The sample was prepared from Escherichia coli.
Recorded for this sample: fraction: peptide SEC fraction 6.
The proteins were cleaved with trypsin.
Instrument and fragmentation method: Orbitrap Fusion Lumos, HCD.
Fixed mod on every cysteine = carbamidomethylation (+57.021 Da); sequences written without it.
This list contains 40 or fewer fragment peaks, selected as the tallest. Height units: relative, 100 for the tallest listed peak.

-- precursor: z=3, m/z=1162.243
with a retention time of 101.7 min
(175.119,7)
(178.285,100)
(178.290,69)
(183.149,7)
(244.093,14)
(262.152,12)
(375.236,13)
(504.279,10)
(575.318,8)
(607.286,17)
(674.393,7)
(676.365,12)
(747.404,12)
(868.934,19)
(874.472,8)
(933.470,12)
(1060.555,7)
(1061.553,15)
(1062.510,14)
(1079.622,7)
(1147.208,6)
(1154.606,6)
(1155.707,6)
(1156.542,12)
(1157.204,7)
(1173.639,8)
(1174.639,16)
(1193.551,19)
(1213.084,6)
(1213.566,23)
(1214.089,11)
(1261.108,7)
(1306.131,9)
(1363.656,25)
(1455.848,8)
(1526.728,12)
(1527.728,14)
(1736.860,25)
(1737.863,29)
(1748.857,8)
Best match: VAVQYIEAWISGN(deam)GCVPIYGLMEDAATAEISR - 0.70; else VAVQYIEAWISGNGCVPIYGLMEDAATAEISR with an M+1 precursor - 0.15; else something unlisted - 0.15
Deamidation and a 13C precursor both add about 1 Da.
Taxon: Escherichia coli | Neutral mass: 3483.707 Da
Marked peaks (first sequence):
| m/z | ion |
|---|---|
| 175.12 | y(1) |
| 262.15 | y(2) |
| 375.24 | y(3) |
| 504.28 | y(4) |
| 575.32 | y(5) |
| 674.39 | b(6) |
| 676.37 | y(6) |
| 747.40 | y(7) |
| 868.93 | y(16)^2 |
| 874.47 | b(8) |
| 933.47 | y(9) |
| 1060.56 | b(9) |
| 1062.51 | y(10) |
| 1156.54 | y(22)^2 |
| 1173.64 | b(10) |
| 1193.55 | y(11) |
| 1213.08 | y(23)^2 |
| 1306.13 | y(24)^2 |
| 1363.66 | y(13) |
| 1526.73 | y(14) |
| 1527.73 | y(14) M+1 |
| 1736.86 | y(16) |
| 1737.86 | y(16) M+1 |
| 1748.86 | b(16) |